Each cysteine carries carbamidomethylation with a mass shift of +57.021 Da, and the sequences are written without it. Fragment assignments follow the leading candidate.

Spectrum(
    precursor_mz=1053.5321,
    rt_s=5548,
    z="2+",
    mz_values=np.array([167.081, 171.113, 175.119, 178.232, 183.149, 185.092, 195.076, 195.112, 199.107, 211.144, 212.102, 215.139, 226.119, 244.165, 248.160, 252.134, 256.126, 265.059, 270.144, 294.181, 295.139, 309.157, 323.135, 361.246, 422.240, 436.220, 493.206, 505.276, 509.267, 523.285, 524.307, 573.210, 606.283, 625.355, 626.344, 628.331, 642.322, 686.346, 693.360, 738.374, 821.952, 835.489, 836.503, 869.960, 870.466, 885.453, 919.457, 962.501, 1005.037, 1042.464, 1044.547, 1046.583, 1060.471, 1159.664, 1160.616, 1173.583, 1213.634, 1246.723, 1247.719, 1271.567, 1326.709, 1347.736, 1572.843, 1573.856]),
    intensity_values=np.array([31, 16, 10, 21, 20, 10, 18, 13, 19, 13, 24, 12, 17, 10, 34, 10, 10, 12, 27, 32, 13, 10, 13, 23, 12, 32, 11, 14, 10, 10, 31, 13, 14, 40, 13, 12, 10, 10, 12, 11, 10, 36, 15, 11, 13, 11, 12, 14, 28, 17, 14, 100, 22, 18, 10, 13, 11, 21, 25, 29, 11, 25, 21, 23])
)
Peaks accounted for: a2 171.113 | internal LP-CO 183.149 | b2 199.107 | internal LP 211.144 | internal PN 212.102 | internal IT 215.139 | internal PQ 226.119 | y2 248.160 | b3-H2O 252.134 | internal PS[+79.9663] 265.059 | b3 270.144 | internal PNP 309.157 | y3 361.246 | internal LPNP 422.240 | b5-H3PO4 436.220 | internal PNPIT 523.285 | y4 524.307 | y5 625.355 | internal PNPITY 686.346 | y7 835.489 | y16-H3PO4++ 869.960 | y16-H3PO4++ isotope 870.466 | b10-H3PO4 962.501 | b10-H2O 1042.464 | y9 1046.583 | b10 1060.471 | y10 1159.664 | b12-H3PO4 1173.583 | b12 1271.567 | y12 1347.736 | y14 1572.843 | y14 isotope 1573.856
Proposed peptide: TPAPS[+79.9663]PQTSLPNPITYLTK
Certainty: 99%
Alternative assignments: nothing close
Modifications: phosphorylation on S5 | Theoretical neutral mass: 2105.0446 Da | Backbone bonds with an ion: 11 of 18 | Protein match: NADH dehydrogenase [ubiquinone] 1 beta subcomplex subunit 10 (Ndufb10, Q9DCS9) | Residues: 17-35 | Neutral mass: 2105.050 Da | Stretches of unproven order: T1-P2, P4-S5, P6-Q7, T8-S9, P11-N12, P13-I14, T18-K19

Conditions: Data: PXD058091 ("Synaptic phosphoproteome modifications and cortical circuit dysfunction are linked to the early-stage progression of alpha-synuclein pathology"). Organism: Mus musculus. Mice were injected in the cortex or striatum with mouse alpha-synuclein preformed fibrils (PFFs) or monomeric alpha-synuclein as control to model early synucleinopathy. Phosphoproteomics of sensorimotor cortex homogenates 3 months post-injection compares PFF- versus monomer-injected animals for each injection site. Experimental condition: strain: C57; material: sensorimotor cortex homogenate; treatment: alpha-synuclein preformed fibrils; time: 3 months post-injection; extract: phosphopeptide enrichment (PolyMAC). Digestion was done with trypsin. The peptide ions were fragmented by HCD; the mass spectrometer was Orbitrap Fusion Lumos.